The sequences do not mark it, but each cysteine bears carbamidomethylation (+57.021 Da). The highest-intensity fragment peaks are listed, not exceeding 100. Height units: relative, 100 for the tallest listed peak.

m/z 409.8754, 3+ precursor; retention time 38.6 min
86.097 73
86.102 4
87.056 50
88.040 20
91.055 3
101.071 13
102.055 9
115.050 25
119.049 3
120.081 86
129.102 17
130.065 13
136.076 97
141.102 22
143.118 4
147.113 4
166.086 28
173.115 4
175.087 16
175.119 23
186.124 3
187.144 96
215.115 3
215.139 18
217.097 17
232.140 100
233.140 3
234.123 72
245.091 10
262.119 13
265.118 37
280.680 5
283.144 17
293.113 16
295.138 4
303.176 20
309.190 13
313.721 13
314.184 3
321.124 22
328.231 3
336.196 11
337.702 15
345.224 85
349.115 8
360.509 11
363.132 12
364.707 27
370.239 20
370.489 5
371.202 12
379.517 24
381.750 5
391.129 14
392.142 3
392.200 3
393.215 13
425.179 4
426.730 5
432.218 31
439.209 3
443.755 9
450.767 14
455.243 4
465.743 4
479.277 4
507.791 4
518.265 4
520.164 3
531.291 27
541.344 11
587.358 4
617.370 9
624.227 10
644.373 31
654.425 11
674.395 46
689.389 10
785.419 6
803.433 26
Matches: {"NFYESK[GG]IGR": "99%"}
Modifications: a diglycine remnant of ubiquitin on K6; Formula: C54H82N16O17; Monoisotopic mass: 1226.6044 Da; Precursor error: -0.0 ppm; Backbone bonds with an ion: 7 of 8; Measured neutral mass: 1226.604 Da
Fragment matches: y2 = 232.140, imm. Y = 136.076, imm. F = 120.081, y3 = 345.224, imm. L/I = 86.097, a2 = 234.123, a1 = 87.056, y5 = 674.395, YE-CO internal = 265.118, y6 = 803.433, y1 = 175.119, YE internal = 293.113, y5²⁺ = 337.702, y6-H2O²⁺ = 393.215, b2 = 262.119, b2-NH3 = 245.091, b5-NH3 = 624.227, imm. E = 102.055, y6-H2O = 785.419, b3 = 425.179, y3²⁺ = 173.115, y4 = 587.358, y2-NH3 = 215.115

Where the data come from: Sample species: Mus musculus. Recorded for this sample: material: macrophages; treatment: lipopolysaccharide; extract: K-ε-GG ubiquitin remnant peptide enrichment. The protein sample was treated with trypsin for digestion. Which instrument and fragmentation? Q Exactive and HCD.